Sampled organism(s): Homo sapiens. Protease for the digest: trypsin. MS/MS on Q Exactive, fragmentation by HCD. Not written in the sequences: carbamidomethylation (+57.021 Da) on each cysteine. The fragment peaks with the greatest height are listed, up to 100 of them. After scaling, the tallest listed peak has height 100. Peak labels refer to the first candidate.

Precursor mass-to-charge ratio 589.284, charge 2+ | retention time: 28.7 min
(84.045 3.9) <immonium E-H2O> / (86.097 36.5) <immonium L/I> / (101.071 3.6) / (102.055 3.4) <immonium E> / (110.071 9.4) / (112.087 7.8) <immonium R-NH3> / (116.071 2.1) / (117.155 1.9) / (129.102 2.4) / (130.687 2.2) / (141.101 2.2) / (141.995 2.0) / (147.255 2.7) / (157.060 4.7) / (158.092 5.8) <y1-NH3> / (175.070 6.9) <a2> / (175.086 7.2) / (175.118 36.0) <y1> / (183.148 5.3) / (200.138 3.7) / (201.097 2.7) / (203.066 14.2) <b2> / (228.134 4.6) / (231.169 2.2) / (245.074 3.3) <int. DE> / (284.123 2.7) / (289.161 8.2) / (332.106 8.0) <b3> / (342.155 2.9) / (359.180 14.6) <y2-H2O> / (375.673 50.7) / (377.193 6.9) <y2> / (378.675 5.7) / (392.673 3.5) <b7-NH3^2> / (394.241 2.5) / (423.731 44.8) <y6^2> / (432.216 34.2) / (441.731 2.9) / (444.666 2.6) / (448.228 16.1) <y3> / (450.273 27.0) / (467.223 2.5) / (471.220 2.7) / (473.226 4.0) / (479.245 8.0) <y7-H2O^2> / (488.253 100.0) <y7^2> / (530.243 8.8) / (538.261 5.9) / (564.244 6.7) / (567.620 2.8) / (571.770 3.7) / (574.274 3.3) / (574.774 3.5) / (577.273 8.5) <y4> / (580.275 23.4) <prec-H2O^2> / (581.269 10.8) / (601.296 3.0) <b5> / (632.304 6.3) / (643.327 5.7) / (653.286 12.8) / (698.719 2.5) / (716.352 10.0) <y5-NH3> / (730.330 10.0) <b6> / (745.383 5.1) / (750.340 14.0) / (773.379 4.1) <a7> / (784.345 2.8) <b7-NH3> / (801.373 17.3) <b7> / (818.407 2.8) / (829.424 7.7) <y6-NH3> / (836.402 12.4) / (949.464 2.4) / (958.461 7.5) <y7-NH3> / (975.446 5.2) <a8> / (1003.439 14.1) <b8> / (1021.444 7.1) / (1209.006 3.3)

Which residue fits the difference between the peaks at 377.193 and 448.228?
The spacing comes out at 71.035. That corresponds to alanine (A), residue mass 71.037.

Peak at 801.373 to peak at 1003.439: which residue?
For a gap of 202.066, the match is tryptophan (W) with oxidation, with residue mass 202.074.

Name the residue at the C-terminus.
R (arginine).

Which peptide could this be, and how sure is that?
SDELREAW(+15.99)R [0.90]

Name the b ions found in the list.
b2, b3, b5, b6, b7 and b8.

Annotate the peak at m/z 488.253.
It is y7^2 at m/z 488.253: the last 7 residues (ELREAWR), charge 2+.